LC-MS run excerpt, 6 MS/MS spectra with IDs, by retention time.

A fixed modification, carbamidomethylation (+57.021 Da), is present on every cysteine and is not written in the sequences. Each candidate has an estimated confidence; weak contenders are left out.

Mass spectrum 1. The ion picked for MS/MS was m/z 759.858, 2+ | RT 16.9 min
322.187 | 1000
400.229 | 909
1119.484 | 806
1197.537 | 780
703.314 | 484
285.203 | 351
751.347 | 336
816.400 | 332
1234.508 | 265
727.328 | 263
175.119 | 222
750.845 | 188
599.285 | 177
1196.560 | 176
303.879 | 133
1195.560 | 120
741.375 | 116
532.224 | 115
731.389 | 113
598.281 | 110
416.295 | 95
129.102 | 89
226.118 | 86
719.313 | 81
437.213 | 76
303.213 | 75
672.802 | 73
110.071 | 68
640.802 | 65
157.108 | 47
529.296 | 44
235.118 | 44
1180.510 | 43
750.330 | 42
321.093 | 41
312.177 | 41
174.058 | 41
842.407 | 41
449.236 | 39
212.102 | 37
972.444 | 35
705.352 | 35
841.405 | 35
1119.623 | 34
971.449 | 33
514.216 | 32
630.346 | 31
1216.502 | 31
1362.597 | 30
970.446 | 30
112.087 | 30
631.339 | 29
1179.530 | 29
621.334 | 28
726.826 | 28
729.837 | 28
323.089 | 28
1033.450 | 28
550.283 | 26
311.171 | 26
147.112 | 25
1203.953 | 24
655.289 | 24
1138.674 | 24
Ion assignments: y1 +R = 175.119, y2 +F = 322.187, y3 +D = 437.213, y5 +HE = 703.314, y9 = 1119.484, y10 +N[Deamidated] = 1234.508, y11 +K = 1362.597, b2 +RK = 285.203, b3 +N[Deamidated] = 400.229, b7 = 816.400, b10 +HED = 1197.537, b11^2 +F = 672.802, y1-H2O = 157.108, y10-H2O = 1216.502, b10-NH3 = 1180.510, parent-H2O^2 = 750.845, parent-NH3^2 = 751.347, imm. H = 110.071, imm. R-NH3 = 112.087
Candidate: RKN[Deamidated]GLMDHEDFR (confidence 99%)
Explained intensity: 68%; Bonds covered: 7 of 11; Taxon: Homo sapiens; Measured neutral mass: 1517.701 Da; Order taken from the database: G4-D7, H8-E9

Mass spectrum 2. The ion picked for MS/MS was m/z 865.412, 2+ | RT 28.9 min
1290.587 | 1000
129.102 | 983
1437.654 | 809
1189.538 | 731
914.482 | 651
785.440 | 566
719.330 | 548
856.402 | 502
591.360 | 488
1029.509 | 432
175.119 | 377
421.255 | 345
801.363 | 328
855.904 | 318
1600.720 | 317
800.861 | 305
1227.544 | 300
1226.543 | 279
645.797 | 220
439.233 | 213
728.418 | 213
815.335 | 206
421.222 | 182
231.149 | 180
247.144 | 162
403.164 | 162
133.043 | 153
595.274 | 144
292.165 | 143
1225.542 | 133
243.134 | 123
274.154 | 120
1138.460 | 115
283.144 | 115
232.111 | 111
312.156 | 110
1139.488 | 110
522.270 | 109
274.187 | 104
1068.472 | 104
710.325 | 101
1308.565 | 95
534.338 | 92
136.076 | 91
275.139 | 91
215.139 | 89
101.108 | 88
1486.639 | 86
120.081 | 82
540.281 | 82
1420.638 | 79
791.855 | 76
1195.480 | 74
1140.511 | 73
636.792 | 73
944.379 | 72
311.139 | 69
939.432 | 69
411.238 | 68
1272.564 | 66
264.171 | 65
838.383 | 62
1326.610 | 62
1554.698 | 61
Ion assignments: y1 +R = 175.119, y2 +V = 274.187, y3 +F = 421.255, y4 +I = 534.338, y5 +G = 591.360, y6 +H = 728.418, y7 +G = 785.440, y8 +E = 914.482, y9 +D = 1029.509, y10 +C = 1189.538, y10^2 = 595.274, y11 +T = 1290.587, y11^2 = 645.797, y12 +F = 1437.654, y12^2 = 719.330, y13 +Y = 1600.720, y13^2 = 800.861, b2 +KY = 292.165, b3 +F = 439.233, b4 +T = 540.281, b6 +CD = 815.335, b7 +E = 944.379, b9 +GH = 1138.460, b10 +G = 1195.480, b11 +I = 1308.565, b13 +FV = 1554.698, y11-H2O^2 = 636.792, y12-NH3 = 1420.638, y12-H2O^2 = 710.325, y13-H2O^2 = 791.855, b2-H2O = 274.154, b2-NH3 = 275.139, b3-H2O = 421.222, b4-H2O = 522.270, a1 = 101.108, a2 = 264.171, a3 = 411.238, parent-H2O^2 = 855.904, parent-NH3^2 = 856.402, internal FV = 247.144, internal YF-CO = 283.144, internal YF = 311.139, imm. F = 120.081, imm. C(cam) = 133.043, imm. Y = 136.076, y13^2+i = 801.363
Candidate: KYFTCDEGHGIFVR picked at isotope +1 (confidence 99%)
Explained intensity: 78%; Bonds covered: 13 of 13; Taxon: Homo sapiens; Measured neutral mass: 1728.809 Da (M+1 peak); Order taken from the database: none

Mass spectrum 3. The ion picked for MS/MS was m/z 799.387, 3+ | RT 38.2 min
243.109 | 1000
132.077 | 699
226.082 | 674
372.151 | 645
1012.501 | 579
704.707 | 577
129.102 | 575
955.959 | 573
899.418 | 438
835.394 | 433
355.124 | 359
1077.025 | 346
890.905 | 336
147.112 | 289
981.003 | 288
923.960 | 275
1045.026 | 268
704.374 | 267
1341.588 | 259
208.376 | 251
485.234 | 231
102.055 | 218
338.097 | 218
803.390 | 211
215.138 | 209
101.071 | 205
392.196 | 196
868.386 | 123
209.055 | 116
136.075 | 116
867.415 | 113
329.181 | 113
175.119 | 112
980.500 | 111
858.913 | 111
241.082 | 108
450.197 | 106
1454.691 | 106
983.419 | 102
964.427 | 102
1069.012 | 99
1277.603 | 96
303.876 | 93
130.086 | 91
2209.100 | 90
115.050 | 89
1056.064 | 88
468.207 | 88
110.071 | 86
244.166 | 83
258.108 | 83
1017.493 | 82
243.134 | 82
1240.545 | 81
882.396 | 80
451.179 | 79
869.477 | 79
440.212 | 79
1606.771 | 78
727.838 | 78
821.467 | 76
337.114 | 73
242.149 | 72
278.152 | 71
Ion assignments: y1 +K = 147.112, y2 +M = 278.152, y3 +N = 392.196, y7 = 868.386, y8 +D = 983.419, y10 +EK = 1240.545, y11 +T = 1341.588, y12 +L = 1454.691, y12^2 = 727.838, y14^2 +SQ = 835.394, y15^2 +Q = 899.418, y16^2 +L = 955.959, y17^2 +L = 1012.501, y18^2 +E = 1077.025, b2 +NQ = 243.109, b3 +E = 372.151, b4 +L = 485.234, y1-H2O = 129.102, y1-NH3 = 130.086, y11-CH4SO = 1277.603, y14-CH4SO^2 = 803.390, y15-CH4SO^2 = 867.415, y15-NH3^2 = 890.905, y16-CH4SO^2 = 923.960, y17-CH4SO^2 = 980.500, y18-CH4SO^2 = 1045.026, b2-NH3 = 226.082, b3-NH3 = 355.124, b4-NH3 = 468.207, internal LT = 215.138, internal LQ = 242.149, internal EL = 243.134, internal QE = 258.108, internal LQS = 329.181, imm. Q = 101.071, imm. E = 102.055, y17-CH4SO^2+i = 981.003
Candidate: NQELLQSQLTEKDSM[Oxidation]IENMK picked at isotope +1 (confidence 99%)
Explained intensity: 71%; Bonds covered: 13 of 19; Taxon: Homo sapiens; Measured neutral mass: 2395.139 Da (M+1 peak); Order taken from the database: N1-Q2, S7-Q8, E11-K12, S14-E17

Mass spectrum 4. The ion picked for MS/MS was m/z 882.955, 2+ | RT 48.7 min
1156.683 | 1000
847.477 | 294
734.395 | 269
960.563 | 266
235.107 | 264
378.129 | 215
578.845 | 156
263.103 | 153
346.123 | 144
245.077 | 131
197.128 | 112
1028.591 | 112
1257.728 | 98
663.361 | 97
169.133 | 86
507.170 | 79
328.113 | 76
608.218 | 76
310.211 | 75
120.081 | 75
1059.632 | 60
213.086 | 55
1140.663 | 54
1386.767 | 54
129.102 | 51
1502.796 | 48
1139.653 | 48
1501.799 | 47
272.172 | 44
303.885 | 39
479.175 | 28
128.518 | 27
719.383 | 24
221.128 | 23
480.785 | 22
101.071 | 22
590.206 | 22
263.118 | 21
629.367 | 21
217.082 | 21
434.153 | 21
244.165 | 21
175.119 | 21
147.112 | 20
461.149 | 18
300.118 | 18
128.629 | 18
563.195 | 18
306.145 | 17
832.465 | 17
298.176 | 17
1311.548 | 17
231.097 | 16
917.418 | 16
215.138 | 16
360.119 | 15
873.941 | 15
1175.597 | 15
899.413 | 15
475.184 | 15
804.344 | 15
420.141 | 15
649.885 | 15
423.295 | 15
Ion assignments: y1 +K = 147.112, y5 = 663.361, y6 +A = 734.395, y7 +I = 847.477, y8 +I = 960.563, y8^2 = 480.785, y9 +V = 1059.632, y10 +P = 1156.683, y10^2 = 578.845, y11 +T = 1257.728, y11^2 = 629.367, y12 +E = 1386.767, y13 +D = 1501.799, b2 +DF = 263.103, b3 +D = 378.129, b4 +E = 507.170, b5 +T = 608.218, b7 +PV = 804.344, b8 +I = 917.418, y1-H2O = 129.102, y10-NH3 = 1139.653, b3-H2O = 360.119, b5-H2O = 590.206, b8-H2O = 899.413, a2 = 235.107, a4 = 479.175, parent-NH3^2 = 873.941, internal PV-CO = 169.133, internal PV = 197.128, internal ET-H2O = 213.086, internal DE-CO = 217.082, internal ET = 231.097, internal DE = 245.077, internal TPV = 298.176, internal PVI = 310.211, internal DET-H2O = 328.113, internal DET = 346.123, internal PVII = 423.295, imm. F = 120.081, y10-NH3+i = 1140.663, y13+i = 1502.796
Candidate: DFDETPVIIASCLRK picked at isotope +1 (confidence 99%)
Explained intensity: 88%; Bonds covered: 10 of 14; Taxon: Homo sapiens; Measured neutral mass: 1763.895 Da (M+1 peak); Order taken from the database: D1-F2, S11-R14

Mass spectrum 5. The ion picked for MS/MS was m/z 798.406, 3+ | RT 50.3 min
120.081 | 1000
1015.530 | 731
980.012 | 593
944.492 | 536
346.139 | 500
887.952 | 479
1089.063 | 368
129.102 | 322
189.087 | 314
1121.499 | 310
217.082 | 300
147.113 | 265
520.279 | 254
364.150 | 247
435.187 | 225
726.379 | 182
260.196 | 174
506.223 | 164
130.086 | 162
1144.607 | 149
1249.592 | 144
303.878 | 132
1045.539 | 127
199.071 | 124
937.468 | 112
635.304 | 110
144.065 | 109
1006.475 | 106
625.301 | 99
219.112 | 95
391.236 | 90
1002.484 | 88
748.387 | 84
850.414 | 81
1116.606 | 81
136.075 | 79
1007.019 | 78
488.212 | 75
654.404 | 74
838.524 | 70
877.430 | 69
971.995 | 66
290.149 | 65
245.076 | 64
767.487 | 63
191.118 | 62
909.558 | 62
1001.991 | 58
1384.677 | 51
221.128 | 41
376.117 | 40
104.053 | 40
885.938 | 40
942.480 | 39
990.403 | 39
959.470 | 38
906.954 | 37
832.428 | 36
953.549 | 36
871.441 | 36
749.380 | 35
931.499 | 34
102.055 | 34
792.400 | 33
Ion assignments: y1 +K = 147.113, y2 +I = 260.196, y3 +M = 391.236, y4 +E = 520.279, y5 +D = 635.304, y6 +I = 748.387, y7 +E = 877.430, y8 +E = 1006.475, y9 +N[Deamidated] = 1121.499, y10 +K = 1249.592, y10^2 = 625.301, y15^2 = 887.952, y16^2 +L = 944.492, y17^2 +A = 980.012, y18^2 +A = 1015.530, y19^2 +F = 1089.063, y19^3 = 726.379, b2 +DT = 217.082, b3 +F = 364.150, b4 +A = 435.187, b5 +A = 506.223, b8 +LGR = 832.428, b9 +V = 931.499, b10 +N = 1045.539, b11 +V = 1144.607, b17^2 = 937.468, b18^2 +E = 1001.991, y1-H2O = 129.102, y1-NH3 = 130.086, y18-NH3^2 = 1007.019, b2-H2O = 199.071, b3-H2O = 346.139, b5-H2O = 488.212, b16-NH3^2 = 871.441, a2 = 189.087, a11 = 1116.606, parent-H2O^3 = 792.400, internal FA-CO = 191.118, internal FA = 219.112, internal N[Deamidated]E = 245.076, internal FAA = 290.149, internal DEM = 376.117, imm. E = 102.055, imm. M = 104.053, imm. F = 120.081
Candidate: DTFAALGRVNVKN[Deamidated]EEIDEMIK (confidence 99%)
Explained intensity: 89%; Bonds covered: 18 of 20; Taxon: Homo sapiens; Measured neutral mass: 2392.196 Da; Order taken from the database: D1-T2, G7-R8

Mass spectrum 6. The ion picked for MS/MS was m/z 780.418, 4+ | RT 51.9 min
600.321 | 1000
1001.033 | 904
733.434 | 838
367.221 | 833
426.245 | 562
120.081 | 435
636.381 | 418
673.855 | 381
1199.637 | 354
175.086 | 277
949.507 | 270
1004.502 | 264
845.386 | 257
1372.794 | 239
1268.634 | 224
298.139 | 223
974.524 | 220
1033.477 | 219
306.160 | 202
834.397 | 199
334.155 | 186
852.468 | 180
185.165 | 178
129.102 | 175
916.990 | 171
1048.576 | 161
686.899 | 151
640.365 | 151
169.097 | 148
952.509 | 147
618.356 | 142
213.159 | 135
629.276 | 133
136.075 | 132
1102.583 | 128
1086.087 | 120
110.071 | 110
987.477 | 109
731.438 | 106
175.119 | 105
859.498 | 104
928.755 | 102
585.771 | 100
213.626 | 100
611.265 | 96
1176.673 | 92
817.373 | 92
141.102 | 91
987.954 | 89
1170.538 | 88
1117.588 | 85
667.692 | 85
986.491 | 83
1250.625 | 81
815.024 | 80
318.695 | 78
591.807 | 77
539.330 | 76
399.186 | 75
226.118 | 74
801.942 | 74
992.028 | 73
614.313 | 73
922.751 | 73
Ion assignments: y1 +R = 175.119, y4 +PPG = 426.245, y4^2 = 213.626, y5 +L = 539.330, y6 +P = 636.381, y6^2 = 318.695, y7 +P = 733.434, y7^2 = 367.221, y9 +SE = 949.507, y10 +V = 1048.576, y11 +K = 1176.673, y13 +PV = 1372.794, y13^2 = 686.899, y15^2 +TE = 801.942, y16^2 +T = 852.468, y17^2 +E = 916.990, y18^2 +A = 952.509, y19^2 +P = 1001.033, y19^3 = 667.692, y21^2 +GL = 1086.087, b2 +VL = 213.159, b6 = 614.313, b8 +YG = 834.397, b10 +IG = 1004.502, b11 +L = 1117.588, y19-H2O^2 = 992.028, b8-NH3 = 817.373, b10-H2O = 986.491, b10-NH3 = 987.477, a2 = 185.165, internal PA-CO = 141.102, internal PA = 169.097, internal PAE = 298.139, internal PAET = 399.186, internal PAETTE = 629.276, internal PVKVSE = 640.365, imm. Y = 136.075
Candidate: VLASNEYGIGLPAETTEPVKVSEPPLPPGR picked at isotope +1 (confidence 99%)
Explained intensity: 59%; Bonds covered: 19 of 29; Taxon: Homo sapiens; Measured neutral mass: 3117.643 Da (M+1 peak); Order taken from the database: V1-L2, A3-E6, Y7-G8, T16-E17, P18-V19, S22-E23, P27-G29

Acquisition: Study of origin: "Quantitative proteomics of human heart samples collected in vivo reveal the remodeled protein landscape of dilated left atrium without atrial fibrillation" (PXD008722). Sampled organism(s): Homo sapiens. Recorded for this sample: material: right atrium biopsy; clinical group: mitral valve regurgitation; fraction: 8. Enzymatic digestion was performed using trypsin. Instrument = Q Exactive; fragmentation = HCD.